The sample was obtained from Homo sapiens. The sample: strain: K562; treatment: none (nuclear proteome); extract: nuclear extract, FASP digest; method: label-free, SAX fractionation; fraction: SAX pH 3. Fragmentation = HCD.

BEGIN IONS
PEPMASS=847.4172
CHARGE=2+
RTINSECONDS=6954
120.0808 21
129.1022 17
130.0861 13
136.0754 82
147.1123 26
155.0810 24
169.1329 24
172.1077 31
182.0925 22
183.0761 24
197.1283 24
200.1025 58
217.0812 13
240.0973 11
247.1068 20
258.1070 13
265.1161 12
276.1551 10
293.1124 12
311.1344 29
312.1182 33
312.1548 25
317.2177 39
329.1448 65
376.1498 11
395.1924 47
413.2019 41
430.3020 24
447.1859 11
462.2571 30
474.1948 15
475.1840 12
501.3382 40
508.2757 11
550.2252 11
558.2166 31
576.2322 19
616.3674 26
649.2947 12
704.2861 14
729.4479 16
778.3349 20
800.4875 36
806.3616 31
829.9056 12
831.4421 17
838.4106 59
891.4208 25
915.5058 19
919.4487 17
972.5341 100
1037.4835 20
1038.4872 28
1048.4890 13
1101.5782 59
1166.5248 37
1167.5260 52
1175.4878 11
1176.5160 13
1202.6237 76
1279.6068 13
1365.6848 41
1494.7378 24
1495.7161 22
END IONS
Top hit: QAEYTEGDALDALGLK (prob. 0.99)
Modified residues: none
Formula: C73H116N18O28
Monoisotopic mass: 1692.8206 Da
Intensity explained: 61%
Backbone bonds with an ion: 13 of 15
From protein: DNA-directed RNA polymerases I, II, and III subunit RPABC5 (POLR2L, P62875)
Protein positions: 26-41
Organism: Homo sapiens
Identified fragments: 129.10 -> y1-18, 130.09 -> y1-17, 136.08 -> Y immonium, 147.11 -> y1, 172.11 -> a2, 182.09 -> b2-18, 183.08 -> b2-17, 200.10 -> b2, 247.11 -> int. YT-18, 265.12 -> int. YT, 293.11 -> int. EY, 311.13 -> b3-18, 312.12 -> b3-17, 317.22 -> y3, 329.14 -> b3, 430.30 -> y4, 474.19 -> b4-18, 475.18 -> b4-17, 501.34 -> y5, 576.23 -> b5-17, 616.37 -> y6, 704.29 -> b6-18, 729.45 -> y7, 800.49 -> y8, 838.41 -> p-18^2, 915.51 -> y9, 972.53 -> y10, 1101.58 -> y11, 1175.49 -> b11-18, 1202.62 -> y12, 1365.68 -> y13, 1494.74 -> y14